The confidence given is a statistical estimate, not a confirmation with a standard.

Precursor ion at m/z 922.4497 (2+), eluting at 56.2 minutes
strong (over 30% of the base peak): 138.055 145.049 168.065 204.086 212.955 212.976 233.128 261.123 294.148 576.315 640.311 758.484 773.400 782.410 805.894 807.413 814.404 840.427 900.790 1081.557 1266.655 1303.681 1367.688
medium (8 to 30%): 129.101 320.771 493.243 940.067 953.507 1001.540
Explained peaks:
m/z 129.101: y1-H2O
m/z 294.148: y2
m/z 493.243: y4
m/z 576.315: y5-CH4SO
m/z 640.311: y5
m/z 782.410: y14-CH4SO^2+
m/z 805.894: y14-NH3^2+
m/z 814.404: y14^2+
m/z 840.427: y7
m/z 953.507: y8
m/z 1081.557: y9
m/z 1266.655: y11
m/z 1367.688: y12
Candidate peptides:
  TDPYTGQQISLFQAM(ox)K (very high, 99%)
Mods: oxidation on M15 | Theoretical neutral mass: 1842.8822 Da | Matched intensity: 43% | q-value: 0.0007 | Protein match: Epiplakin 1 (EPPK1, A0A3Q1LMV9) | Order taken from the database: T1-D2, P3-Y4, G6-Q7, S10-L11, Q13-A14, M15-K16

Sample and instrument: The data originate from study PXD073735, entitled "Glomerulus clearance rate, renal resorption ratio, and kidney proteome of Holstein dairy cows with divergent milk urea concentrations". The material is from Bos taurus. Experimental condition: strain: German Holstein; material: kidney cortex and medulla; medium: total mixed ration, 15% crude protein. Cleavage enzyme: trypsin. Data acquired on Q Exactive HF.